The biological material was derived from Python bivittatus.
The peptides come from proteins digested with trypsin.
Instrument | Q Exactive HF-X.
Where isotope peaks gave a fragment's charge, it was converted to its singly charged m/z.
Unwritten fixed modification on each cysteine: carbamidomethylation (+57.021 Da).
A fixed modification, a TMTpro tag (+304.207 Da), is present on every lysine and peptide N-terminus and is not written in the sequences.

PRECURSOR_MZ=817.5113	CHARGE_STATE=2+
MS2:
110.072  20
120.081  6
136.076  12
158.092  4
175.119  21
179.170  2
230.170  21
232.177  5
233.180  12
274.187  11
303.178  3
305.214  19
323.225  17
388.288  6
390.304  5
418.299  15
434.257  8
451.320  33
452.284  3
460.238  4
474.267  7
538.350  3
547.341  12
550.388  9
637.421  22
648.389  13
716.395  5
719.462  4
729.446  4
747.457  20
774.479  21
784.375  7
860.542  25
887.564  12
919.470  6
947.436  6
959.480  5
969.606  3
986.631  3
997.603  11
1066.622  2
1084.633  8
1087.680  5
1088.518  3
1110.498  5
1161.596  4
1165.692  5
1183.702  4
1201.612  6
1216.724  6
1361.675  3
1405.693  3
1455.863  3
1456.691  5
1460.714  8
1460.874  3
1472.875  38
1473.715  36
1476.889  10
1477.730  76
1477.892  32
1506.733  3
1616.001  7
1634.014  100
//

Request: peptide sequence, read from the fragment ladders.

Charge 2+ and m/z 817.5113 put the neutral mass of the precursor at 1633.008 Da.

In the y series, reading runs from the C-terminus and begins at water plus a proton (19.018):
y1 451.320: +432.302 = K(+304.21)
y2 550.388: +99.068 = V
y3 637.421: +87.033 = S
y4 774.479: +137.058 = H
y5 887.564: +113.085 = L/I
y6 986.631: +99.067 = V
y7 1087.680: +101.049 = T
y8 1216.724: +129.044 = E
Remainder from the last y ion to MH+: 417.29 = L/I with the terminal +304.21

Stepping through the b ions from the N-terminus, beginning from a proton (1.007):
b1 418.299: +417.292 = L/I with the terminal +304.21
b2 547.341: +129.042 = E
b3 648.389: +101.048 = T
b4 747.457: +99.068 = V
b5 860.542: +113.085 = L/I
b6 997.603: +137.061 = H
b7 1084.633: +87.030 = S
b8 1183.702: +99.069 = V
From: last b ion; to: whole peptide (MH+ - H2O); difference: 432.30 = K(+304.21)

The matched peptide is LETVLHSVK, calculated mass 1633.006 Da. The ladders do not distinguish L from I.

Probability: 99%
What each peak is:
110.072 imm(H)
305.214 whole tag
390.304 a1
418.299 b1
451.320 y1
547.341 b2
550.388 y2
637.421 y3
648.389 b3
719.462 a4
729.446 b4-18
747.457 b4
774.479 y4
860.542 b5
887.564 y5
969.606 y6-17
986.631 y6
997.603 b6
1066.622 b7-18
1084.633 b7
1087.680 y7
1165.692 b8-18
1183.702 b8
1216.724 y8
1634.014 parent